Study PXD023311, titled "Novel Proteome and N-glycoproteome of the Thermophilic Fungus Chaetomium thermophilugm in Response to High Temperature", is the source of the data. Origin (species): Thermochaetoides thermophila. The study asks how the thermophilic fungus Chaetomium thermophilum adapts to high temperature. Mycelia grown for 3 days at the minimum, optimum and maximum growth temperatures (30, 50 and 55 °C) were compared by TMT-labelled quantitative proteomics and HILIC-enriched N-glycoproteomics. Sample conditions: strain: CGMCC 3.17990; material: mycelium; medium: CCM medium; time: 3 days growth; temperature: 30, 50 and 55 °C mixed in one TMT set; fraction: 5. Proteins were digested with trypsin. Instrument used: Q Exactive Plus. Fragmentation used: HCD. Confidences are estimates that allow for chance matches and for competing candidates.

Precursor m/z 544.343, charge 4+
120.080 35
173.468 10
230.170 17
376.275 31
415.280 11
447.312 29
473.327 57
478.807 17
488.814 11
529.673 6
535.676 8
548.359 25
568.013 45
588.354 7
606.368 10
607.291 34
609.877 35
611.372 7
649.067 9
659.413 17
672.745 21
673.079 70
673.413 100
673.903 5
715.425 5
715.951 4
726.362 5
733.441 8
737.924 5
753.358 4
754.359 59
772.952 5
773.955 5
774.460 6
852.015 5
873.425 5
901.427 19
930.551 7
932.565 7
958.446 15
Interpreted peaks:
- y1 +K(+229.16), 376.275
- y2 +P, 473.327
- y3 +D, 588.354
- y6^2 +VLR, 478.807
- y10^2, 737.924
- y11^3 +K(+229.16), 611.372
- b3^2 +(+229.16)-LK(+229.16)E, 415.280
- b4^2 +F, 488.814
- b6^2 +IE, 609.877
- b7^2 +V, 659.413
- b8^2 +L, 715.951
- b9^3 +R, 529.673
- b10^3 +D, 568.013
- imm(F), 120.080
- tag ion, 230.170
Call: (+229.16)-LK(+229.16)EFIEVLRDPK(+229.16) - 0.99
Explained intensity: 39%
Bond coverage: 10 of 11
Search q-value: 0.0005
Protein: Acetyl-CoA carboxylase-like protein (CTHT_0021690, G0S3L5)
Protein positions: 824-835
Organism: Chaetomium thermophilum
Measured neutral mass: 2173.343 Da